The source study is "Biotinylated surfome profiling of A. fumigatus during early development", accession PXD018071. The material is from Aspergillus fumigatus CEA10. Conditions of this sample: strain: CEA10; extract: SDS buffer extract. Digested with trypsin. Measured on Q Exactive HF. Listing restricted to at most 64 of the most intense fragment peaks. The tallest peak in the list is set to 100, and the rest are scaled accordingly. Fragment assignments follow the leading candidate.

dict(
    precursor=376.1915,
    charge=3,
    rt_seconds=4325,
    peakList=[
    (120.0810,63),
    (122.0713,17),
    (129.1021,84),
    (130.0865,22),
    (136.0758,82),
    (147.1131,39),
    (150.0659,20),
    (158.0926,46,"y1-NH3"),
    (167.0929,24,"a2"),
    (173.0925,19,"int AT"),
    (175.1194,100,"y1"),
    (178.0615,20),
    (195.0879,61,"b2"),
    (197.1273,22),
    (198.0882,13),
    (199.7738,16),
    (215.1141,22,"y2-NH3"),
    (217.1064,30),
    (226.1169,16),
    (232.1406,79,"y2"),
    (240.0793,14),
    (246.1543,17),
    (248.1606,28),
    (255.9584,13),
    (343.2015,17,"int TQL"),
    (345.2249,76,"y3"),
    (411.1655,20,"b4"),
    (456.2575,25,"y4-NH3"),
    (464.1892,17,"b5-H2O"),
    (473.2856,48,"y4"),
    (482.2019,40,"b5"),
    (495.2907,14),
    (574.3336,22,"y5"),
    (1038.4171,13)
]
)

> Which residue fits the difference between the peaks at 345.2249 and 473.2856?
Taking the difference yields 128.0607, in agreement with glutamine (Q), residue mass 128.0586.

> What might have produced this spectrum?
GHTDAATQLGR 0.99

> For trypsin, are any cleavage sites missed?
None were missed.

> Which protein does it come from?
Nephrocystin 3-like N-terminal domain-containing protein (KXV57_000471, A0A9P8N8D5), residues 1783 to 1793.